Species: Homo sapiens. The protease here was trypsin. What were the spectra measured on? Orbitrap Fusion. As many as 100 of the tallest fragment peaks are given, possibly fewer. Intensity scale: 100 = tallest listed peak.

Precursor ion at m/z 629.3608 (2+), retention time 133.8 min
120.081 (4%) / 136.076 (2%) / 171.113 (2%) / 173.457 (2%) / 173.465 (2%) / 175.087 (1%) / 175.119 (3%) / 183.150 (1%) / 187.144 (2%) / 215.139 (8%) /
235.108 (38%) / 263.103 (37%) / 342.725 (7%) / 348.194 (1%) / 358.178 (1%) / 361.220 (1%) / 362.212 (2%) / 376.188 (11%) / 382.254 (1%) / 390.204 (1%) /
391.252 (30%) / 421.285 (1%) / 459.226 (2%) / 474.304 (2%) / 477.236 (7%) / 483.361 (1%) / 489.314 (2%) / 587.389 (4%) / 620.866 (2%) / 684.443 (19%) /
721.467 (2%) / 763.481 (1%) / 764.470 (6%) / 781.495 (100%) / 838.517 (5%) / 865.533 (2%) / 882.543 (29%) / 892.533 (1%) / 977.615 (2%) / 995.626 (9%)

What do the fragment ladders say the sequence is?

The 2+ precursor ion, m/z 629.3608, has neutral mass 1256.707 Da.

In the y series, reading runs from the C-terminus and begins at water plus a proton (19.018):
y1 175.119: +156.101 = R
y3 361.220: +186.101 = maybe S + V; order not shown
y4 474.304: +113.084 = L/I
y5 587.389: +113.085 = L/I
y6 684.443: +97.054 = P
y7 781.495: +97.052 = P
y8 882.543: +101.048 = T
y9 995.626: +113.083 = L/I
What remains between the final y ion and the whole peptide (MH+)? 262.09 = maybe D + F, or M + M; order not shown

Beginning at a proton (1.007), read the b ions from the N-terminus:
b2 263.103: +262.096 = maybe D + F, or M + M; order not shown
b3 376.188: +113.085 = L/I
b4 477.236: +101.048 = T

What the steps support is [262.096]LTPPLL[186.101]R; they leave the rest open. L stands for leucine or isoleucine, which have the same mass.

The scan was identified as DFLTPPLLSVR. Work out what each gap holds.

Gap 262.096 -> DF (262.095)
Gap 186.101 -> SV (186.100)
Peptide mass: 1256.713 Da (calculated).

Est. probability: 0.99
Assignments:
y7: 781.495
a2: 235.108
b2: 263.103
y7^2+: 391.252
y8: 882.543
y6: 684.443
b3: 376.188
y9: 995.626
int LT: 215.139
b4: 477.236
y6^2+: 342.725
y7-17: 764.470
y5: 587.389
imm. F: 120.081
y1: 175.119
y4: 474.304
b4-18: 459.226
y9-18^2+: 489.314
y9-18: 977.615
int LT-28: 187.144
b3-18: 358.178
y7-18: 763.481
a3: 348.194
int PPLL: 421.285
y3: 361.220